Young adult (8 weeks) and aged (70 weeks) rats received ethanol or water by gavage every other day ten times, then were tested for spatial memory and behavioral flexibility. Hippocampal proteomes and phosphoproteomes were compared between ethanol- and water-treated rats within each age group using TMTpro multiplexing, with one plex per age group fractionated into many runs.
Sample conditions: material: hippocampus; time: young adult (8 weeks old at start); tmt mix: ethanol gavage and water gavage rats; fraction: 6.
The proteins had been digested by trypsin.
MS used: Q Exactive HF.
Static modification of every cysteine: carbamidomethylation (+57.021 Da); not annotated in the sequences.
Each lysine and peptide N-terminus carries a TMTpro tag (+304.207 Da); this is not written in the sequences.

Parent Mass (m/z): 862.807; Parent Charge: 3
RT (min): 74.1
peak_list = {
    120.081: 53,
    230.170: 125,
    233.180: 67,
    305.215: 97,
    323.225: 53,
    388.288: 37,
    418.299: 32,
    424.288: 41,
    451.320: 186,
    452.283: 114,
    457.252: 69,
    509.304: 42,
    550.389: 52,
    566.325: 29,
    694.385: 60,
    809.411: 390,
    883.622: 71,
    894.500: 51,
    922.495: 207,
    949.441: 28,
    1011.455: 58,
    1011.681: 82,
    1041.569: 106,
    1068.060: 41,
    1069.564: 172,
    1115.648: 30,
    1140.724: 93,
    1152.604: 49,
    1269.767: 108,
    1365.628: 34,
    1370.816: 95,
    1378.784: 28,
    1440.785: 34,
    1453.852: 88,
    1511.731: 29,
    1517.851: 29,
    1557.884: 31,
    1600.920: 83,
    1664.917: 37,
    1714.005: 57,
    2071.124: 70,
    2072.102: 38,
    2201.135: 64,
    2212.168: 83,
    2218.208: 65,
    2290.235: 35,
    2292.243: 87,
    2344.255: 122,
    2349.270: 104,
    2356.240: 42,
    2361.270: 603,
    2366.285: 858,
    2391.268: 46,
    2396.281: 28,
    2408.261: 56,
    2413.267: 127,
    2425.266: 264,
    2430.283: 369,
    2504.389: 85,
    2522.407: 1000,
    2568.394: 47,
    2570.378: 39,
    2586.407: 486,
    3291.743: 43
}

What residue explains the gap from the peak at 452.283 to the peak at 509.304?
The residue mass of glycine (G) is 57.021, which matches the gap of 57.021.

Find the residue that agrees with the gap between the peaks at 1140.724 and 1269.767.
The gap comes to 129.043. The residue that fits is glutamate (E), residue mass 129.043.

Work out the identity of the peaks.
  120.081 Imm-F
  305.215 whole tag
  424.288 a1+
  451.320 y1+
  452.283 b1+
  509.304 b2+
  566.325 b3+
  694.385 b4+
  809.411 b5+
  883.622 y2+
  894.500 a6+
  922.495 b6+
  1011.681 y3+
  1041.569 a7+
  1068.060 y13++
  1069.564 b7+
  1140.724 y4+
  1152.604 b8-CH4SO+
  1269.767 y5+
  1370.816 y6+
  1453.852 y7-CH4SO+
  1511.731 b11-CH4SO+
  1517.851 y7+
  1600.920 y8-CH4SO+
  1664.917 y8+
  1714.005 y9-CH4SO+
  2071.124 y13-CH4SO+
  2072.102 b13-CH4SO+
  2586.407 precursor+

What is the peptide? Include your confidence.
FGGQDIFM[Oxidation]TEEQKK 99%

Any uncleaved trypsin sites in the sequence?
Missed cleavages: 1; C-terminal to K13.

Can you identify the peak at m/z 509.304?
That peak, m/z 509.304, is b2+: the first 2 residues (FG), charge 1+.

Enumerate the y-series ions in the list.
y1, y2, y3, y4, y5, y6, y7, y8 and y13.